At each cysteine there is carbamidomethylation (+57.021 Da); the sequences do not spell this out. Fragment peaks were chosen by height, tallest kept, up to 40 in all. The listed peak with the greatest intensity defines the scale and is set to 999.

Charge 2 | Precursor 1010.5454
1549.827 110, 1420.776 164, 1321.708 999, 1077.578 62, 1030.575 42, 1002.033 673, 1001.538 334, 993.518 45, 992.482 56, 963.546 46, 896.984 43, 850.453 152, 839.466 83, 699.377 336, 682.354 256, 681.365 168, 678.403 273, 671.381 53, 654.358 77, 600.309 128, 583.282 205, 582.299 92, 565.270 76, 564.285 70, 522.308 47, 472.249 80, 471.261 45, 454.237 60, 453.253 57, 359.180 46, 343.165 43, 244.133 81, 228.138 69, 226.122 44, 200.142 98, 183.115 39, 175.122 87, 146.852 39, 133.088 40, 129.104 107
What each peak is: 175.122 y1, 200.142 a2, 228.138 b2, 244.133 int DK, 343.165 b3, 453.253 b4-H2O, 454.237 b4-NH3, 471.261 b4, 472.249 int VDKE, 522.308 y4, 582.299 b5-H2O, 583.282 b5-NH3, 600.309 b5, 671.381 a6, 678.403 y6, 681.365 b6-H2O, 682.354 b6-NH3, 699.377 b6, 839.466 y15²⁺, 850.453 y8, 896.984 y16²⁺, 963.546 y9, 1001.538 prec-H2O²⁺, 1002.033 prec-NH3²⁺, 1077.578 y10, 1321.708 y12, 1420.776 y13, 1549.827 y14
Interpretation: QVDKEVPFNIGDGVSFIR
Probability: 99%
Formula: C91H142N24O28 | Explained intensity: 88% | Bond coverage: 11 of 17 | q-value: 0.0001 | Source protein: DUF2187 domain-containing protein (BTBSAS_100007, A0A1D2KIE5) | Taxon: Brochothrix thermosphacta | Order not shown by the fragments: Q1-V2, P7-F8, G11-D12, G13-V14, S15-I17

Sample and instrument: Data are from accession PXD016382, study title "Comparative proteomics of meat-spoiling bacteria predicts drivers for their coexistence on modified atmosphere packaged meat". Sample conditions: material: bacterial cells; medium: meat simulation medium; time: exponential growth phase. Proteolysis was carried out with trypsin. MS/MS on Q Exactive HF-X, fragmentation by HCD.